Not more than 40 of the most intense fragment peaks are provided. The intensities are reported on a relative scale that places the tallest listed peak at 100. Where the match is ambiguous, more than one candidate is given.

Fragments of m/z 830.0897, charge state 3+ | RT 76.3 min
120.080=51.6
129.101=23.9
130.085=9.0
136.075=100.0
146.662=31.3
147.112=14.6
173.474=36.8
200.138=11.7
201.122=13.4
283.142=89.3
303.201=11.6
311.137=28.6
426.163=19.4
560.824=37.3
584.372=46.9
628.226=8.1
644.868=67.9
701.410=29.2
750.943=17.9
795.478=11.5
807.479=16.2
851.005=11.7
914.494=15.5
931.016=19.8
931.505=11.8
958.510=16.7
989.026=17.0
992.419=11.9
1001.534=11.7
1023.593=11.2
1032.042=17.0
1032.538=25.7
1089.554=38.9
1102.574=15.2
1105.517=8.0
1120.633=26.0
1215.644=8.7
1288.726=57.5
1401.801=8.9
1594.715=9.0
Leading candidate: YFDSDC[Carbamidomethyl]SLVLPAPPARDPALGVK (confidence 99%)
Mods: carbamidomethylation on C6; Chemical formula: C112H174N28O34S; Order taken from the database: Y1-F2, S4-D5, P11-A12, P14-D17, P18-L20, G21-V22
Assignments: 120.080 is immonium F; 129.101 is y1-H2O; 130.085 is y1-NH3; 136.075 is immonium Y; 147.112 is y1; 201.122 is int(SL); 283.142 is a2; 303.201 is y3; 311.137 is b2; 426.163 is b3; 560.824 is y11^2+; 584.372 is y6; 628.226 is b5; 644.868 is y13^2+; 701.410 is y14^2+; 750.943 is y15^2+; 807.479 is y16^2+; 851.005 is y17^2+; 931.016 is y18^2+; 1023.593 is y10; 1032.042 is y20^2+; 1032.538 is y20^2+ isotope; 1089.554 is y21^2+; 1120.633 is y11; 1288.726 is y13; 1401.801 is y14

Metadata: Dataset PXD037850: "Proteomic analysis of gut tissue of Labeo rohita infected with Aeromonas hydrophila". Species of origin: Labeo rohita. Proteomic comparison of intestine tissue of Labeo rohita (rohu) infected with Aeromonas hydrophila versus PBS-injected controls, sampled 48 hours after challenge. Label-free discovery proteomics on four pooled samples per group, with targeted SRM validation. The sample: material: intestine tissue; treatment: vehicle (PBS injection); time: 48 hours post infection. The peptides come from proteins digested with trypsin. The spectra come from Orbitrap Fusion, and fragmentation was by HCD.